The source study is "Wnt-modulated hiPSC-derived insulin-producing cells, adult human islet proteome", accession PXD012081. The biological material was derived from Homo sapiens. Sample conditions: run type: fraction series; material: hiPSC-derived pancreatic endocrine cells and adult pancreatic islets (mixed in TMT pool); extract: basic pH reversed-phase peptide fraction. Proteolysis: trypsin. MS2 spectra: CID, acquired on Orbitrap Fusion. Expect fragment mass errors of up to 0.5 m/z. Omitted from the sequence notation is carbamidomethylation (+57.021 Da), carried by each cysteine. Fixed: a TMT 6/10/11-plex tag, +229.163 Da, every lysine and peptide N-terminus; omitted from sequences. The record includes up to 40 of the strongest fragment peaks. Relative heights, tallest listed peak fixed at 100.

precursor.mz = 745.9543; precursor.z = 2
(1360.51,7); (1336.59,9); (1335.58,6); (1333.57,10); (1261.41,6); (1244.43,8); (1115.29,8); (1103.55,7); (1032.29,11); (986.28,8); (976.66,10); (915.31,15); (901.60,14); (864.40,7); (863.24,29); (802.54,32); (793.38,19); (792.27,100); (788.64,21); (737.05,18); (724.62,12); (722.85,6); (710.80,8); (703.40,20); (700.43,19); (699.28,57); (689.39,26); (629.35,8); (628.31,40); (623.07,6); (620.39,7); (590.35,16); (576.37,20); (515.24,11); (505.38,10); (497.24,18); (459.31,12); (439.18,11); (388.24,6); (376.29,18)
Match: SAAMLVLAEK
Confidence: very high, 99%
Molecular formula: C61[13C]8H121N13[15N]2O18S
Theoretical neutral mass: 1489.8944 Da
Precursor mass error: -0.2 ppm
Bond coverage: 8 of 9
From protein: Ribosome assembly protein METTL17, mitochondrial (METTL17, Q9H7H0)
Neutral mass: 1489.894 Da
Annotated peaks:
(1360.51,7) (?); (1336.59,9) (?); (1335.58,6) (?); (1333.57,10) (?); (1261.41,6) (?); (1244.43,8) (?); (1115.29,8) (?); (1103.55,7) (y8); (1032.29,11) (?); (986.28,8) (?); (976.66,10) (?); (915.31,15) (?); (901.60,14) (y6); (864.40,7) (?); (863.24,29) (?); (802.54,32) (b6); (793.38,19) (?); (792.27,100) (?); (788.64,21) (y5); (737.05,18) (p-18^2); (724.62,12) (?); (722.85,6) (?); (710.80,8) (?); (703.40,20) (b5); (700.43,19) (?); (699.28,57) (?); (689.39,26) (y4); (629.35,8) (?); (628.31,40) (?); (623.07,6) (?); (620.39,7) (?); (590.35,16) (b4); (576.37,20) (y3); (515.24,11) (?); (505.38,10) (y2); (497.24,18) (?); (459.31,12) (b3); (439.18,11) (?); (388.24,6) (b2); (376.29,18) (y1)